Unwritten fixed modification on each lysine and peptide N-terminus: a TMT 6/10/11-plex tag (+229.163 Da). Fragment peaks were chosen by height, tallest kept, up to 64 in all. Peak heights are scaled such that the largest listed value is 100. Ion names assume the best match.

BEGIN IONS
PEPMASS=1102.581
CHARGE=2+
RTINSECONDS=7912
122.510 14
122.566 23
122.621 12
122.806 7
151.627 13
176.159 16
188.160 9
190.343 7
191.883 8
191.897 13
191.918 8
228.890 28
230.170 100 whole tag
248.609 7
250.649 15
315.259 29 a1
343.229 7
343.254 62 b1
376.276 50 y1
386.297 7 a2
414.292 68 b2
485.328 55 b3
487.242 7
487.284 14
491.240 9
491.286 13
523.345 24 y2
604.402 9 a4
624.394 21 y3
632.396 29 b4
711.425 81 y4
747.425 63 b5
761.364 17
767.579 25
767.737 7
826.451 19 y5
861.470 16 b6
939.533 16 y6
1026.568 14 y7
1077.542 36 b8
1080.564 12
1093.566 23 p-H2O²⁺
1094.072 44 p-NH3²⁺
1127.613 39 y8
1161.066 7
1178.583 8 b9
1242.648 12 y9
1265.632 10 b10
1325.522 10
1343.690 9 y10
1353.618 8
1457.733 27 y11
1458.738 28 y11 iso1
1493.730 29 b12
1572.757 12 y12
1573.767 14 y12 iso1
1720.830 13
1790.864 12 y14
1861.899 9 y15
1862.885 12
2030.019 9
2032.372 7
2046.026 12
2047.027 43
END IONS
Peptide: LAAFDNTDTSLDSTFK (confident)
Elemental formula: C92[13C]8H156N20[15N]2O33; Bond coverage: 15 of 15; Protein: Foldase protein PrsA (prsA, A0AAX0K1Y8); Taxon: Lacticaseibacillus rhamnosus; Precursor neutral mass: 2203.147 Da; Residues whose order the peaks leave open: none

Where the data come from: The sample comes from Lacticaseibacillus rhamnosus. The study compares the proteomes of naturally secreted extracellular vesicles (EVs) and artificially generated cell-derived vesicles (CDVs) from a water kefir isolate of Lactobacillus rhamnosus. The vesicle types were also compared in antioxidant and anti-inflammatory cell assays. Six samples were TMT 6-plex labelled and pooled into one LC-MS/MS run. Sample conditions: strain: BS-Pro-8 (KCTC 15876BP); material: bacterial vesicles (extracellular vesicles and cell-derived vesicles, pooled); method: TMT 6-plex, nano-LC C18, Orbitrap Exploris 480; tmt channels: extracellular vesicles and cell-derived vesicles. The proteins had been digested by trypsin. Fragmentation: HCD.